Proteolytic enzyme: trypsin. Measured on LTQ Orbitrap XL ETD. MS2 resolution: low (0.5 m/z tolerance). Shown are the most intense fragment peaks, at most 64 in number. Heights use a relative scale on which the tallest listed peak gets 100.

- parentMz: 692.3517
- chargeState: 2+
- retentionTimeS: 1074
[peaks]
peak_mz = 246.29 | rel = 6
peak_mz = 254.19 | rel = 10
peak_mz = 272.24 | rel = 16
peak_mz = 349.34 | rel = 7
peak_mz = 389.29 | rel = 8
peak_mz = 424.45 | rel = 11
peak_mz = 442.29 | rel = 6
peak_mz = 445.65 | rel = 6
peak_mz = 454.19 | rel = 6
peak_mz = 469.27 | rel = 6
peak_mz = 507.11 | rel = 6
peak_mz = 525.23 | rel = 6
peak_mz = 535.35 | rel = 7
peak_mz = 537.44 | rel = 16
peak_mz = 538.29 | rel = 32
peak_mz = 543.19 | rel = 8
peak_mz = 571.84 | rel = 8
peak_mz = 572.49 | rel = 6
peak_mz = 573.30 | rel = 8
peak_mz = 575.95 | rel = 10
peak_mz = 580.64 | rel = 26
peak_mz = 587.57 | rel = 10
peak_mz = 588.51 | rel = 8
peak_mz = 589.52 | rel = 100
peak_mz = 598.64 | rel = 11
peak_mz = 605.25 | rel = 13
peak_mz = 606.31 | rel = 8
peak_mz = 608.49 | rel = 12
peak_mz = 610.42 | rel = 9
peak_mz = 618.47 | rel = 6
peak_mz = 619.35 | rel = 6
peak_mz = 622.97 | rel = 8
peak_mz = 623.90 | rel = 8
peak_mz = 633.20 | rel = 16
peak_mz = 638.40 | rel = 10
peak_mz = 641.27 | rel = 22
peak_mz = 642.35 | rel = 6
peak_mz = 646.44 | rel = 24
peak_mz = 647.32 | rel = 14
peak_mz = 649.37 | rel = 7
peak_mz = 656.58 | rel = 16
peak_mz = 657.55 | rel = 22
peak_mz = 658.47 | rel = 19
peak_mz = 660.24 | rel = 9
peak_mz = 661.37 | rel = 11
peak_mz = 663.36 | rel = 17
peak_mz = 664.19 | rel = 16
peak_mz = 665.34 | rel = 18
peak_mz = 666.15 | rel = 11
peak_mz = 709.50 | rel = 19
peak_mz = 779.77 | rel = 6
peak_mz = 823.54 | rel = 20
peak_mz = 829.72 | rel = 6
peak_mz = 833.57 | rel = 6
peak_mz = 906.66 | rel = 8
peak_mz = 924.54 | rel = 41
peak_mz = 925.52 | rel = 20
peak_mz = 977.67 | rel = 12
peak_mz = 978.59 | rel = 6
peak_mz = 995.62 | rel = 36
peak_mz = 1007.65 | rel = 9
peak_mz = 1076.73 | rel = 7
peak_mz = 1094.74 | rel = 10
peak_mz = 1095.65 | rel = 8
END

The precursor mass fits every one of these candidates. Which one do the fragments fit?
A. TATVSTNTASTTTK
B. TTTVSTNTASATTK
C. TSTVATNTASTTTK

Answer: C (TSTVATNTASTTTK).

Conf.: 0.99
Fragment matches:
| m/z | ion |
|---|---|
| 272.24 | b3-H2O |
| 349.34 | y3 |
| 389.29 | b4 |
| 442.29 | b5-H2O |
| 537.44 | y5 |
| 589.52 | y12-H2O^2 |
| 598.64 | y12^2 |
| 608.49 | y6 |
| 709.50 | y7 |
| 823.54 | y8 |
| 924.54 | y9 |
| 925.52 | y9+i |
| 995.62 | y10 |
| 1007.65 | a11 |
| 1076.73 | y11-H2O |
| 1094.74 | y11 |
| 1095.65 | y11+i |